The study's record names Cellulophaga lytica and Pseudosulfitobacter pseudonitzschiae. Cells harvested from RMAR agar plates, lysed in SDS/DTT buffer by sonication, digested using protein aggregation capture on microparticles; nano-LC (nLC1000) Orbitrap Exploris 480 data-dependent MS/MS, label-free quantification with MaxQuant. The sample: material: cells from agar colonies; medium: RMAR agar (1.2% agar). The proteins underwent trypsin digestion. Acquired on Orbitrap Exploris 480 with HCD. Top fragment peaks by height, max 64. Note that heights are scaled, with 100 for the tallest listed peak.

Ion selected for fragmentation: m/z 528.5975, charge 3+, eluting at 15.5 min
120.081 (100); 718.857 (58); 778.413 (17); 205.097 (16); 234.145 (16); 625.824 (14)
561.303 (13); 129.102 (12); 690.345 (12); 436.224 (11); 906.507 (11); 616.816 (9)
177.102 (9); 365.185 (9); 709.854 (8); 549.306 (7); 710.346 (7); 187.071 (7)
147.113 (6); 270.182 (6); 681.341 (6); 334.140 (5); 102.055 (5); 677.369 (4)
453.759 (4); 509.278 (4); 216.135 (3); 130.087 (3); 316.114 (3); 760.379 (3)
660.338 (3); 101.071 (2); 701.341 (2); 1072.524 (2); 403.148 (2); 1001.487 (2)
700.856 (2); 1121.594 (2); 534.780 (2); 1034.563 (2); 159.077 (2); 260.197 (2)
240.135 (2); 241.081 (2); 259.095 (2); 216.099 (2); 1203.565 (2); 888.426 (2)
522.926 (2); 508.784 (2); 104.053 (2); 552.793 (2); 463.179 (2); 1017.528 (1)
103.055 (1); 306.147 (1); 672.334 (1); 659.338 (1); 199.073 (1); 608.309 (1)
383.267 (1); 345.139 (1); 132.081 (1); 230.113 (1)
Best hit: FGEESQKTQIAMSK
Chance of being right: 0.99
Formula: C67H110N18O24S
Taxon: Cellulophaga lytica
Peak identities:
imm Q	101.071
imm E	102.055
imm M	104.053
imm F	120.081
y1-H2O	129.102
y1-NH3	130.087
y1	147.113
internal-GE-CO	159.077
a2	177.102
internal-GE	187.071
b2	205.097
internal-SQ	216.099
y2-H2O	216.135
internal-TQ	230.113
y2	234.145
a3	306.147
internal-GEE	316.114
b3	334.140
internal-ESQ	345.139
y3	365.185
internal-GEES	403.148
y4	436.224
y8^2	453.759
b4	463.179
y9-H2O^2	508.784
y9-NH3^2	509.278
precursor-NH3^3	522.926
y5	549.306
y10-NH3^2	552.793
y10^2	561.303
y11-H2O^2	616.816
y11^2	625.824
y6-NH3	660.338
y6	677.369
y12-H2O^2	681.341
y12^2	690.345
y13-H2O^2	709.854
y13^2	718.857
y7	778.413
y8	906.507
y9	1034.563
y10	1121.594